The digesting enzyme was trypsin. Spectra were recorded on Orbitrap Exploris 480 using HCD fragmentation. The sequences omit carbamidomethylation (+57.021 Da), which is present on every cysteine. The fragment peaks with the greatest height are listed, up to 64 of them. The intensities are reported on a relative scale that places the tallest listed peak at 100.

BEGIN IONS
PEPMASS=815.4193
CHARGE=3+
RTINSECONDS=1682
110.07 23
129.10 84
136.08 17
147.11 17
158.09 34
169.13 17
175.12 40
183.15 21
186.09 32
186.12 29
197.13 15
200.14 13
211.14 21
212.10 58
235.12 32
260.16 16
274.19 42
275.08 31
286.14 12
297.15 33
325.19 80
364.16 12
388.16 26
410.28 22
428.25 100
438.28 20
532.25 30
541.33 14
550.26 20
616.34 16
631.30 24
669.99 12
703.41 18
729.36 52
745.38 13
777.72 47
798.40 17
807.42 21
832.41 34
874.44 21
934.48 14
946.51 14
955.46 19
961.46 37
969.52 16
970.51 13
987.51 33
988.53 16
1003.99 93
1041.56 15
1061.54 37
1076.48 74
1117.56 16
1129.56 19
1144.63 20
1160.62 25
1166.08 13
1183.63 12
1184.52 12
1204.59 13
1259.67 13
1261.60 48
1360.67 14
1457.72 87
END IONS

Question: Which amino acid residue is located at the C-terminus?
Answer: Arginine, i.e. R.

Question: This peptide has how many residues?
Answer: The peptide has 22 residues.

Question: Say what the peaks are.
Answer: 110.07 (imm H) | 158.09 (y1-NH3) | 169.13 (internal VP-CO) | 175.12 (y1) | 183.15 (a2) | 186.12 (internal GK) | 197.13 (internal VP) | 211.14 (b2) | 212.10 (internal PN) | 235.12 (internal PH) | 274.19 (y2) | 325.19 (b3) | 364.16 (internal PHE) | 410.28 (a4) | 438.28 (b4) | 550.26 (internal PHESV) | 616.34 (y5) | 631.30 (y11^2) | 729.36 (y13^2) | 745.38 (y6) | 777.72 (y21^3) | 798.40 (b15-NH3^2) | 832.41 (y7) | 955.46 (y17^2) | 961.46 (y8) | 970.51 (b9-NH3) | 987.51 (b9) | 1003.99 (y18^2) | 1076.48 (y9) | 1117.56 (y20^2) | 1166.08 (y21^2) | 1183.63 (b11) | 1204.59 (y10) | 1261.60 (y11) | 1360.67 (y12) | 1457.72 (y13)

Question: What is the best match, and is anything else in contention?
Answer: IPNLPHESVPVGKDESENVEVR
Conf.: very high, 99%
Other candidates: none